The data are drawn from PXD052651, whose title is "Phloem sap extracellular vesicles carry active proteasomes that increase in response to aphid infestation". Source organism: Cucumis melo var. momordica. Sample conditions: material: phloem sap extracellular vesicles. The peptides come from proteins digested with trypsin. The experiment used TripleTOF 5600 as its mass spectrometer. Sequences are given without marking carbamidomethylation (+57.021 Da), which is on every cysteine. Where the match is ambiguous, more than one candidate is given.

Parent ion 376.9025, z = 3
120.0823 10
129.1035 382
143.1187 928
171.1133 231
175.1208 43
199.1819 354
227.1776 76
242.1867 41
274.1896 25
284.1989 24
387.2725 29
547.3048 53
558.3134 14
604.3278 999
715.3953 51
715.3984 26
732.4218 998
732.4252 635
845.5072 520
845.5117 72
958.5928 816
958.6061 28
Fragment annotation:
- y1 +R, 175.1208
- y2 +V, 274.1896
- y3 +L, 387.2725
- y4 +C, 547.3048
- y5 +G, 604.3278
- y6 +K, 732.4218
- y7 +I, 845.5072
- y8 +L, 958.5928
- b2 +GL, 171.1133
- b3 +L, 284.1989
- y6-NH3, 715.3953
- a2, 143.1187
- internal LL-CO, 199.1819
- internal LL, 227.1776
- internal IK, 242.1867
Candidate: GLLIKGCLVR, 99%
Mods: only the fixed ones | Bond coverage: 8 of 9 | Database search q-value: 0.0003 | Observed mass: 1127.686 Da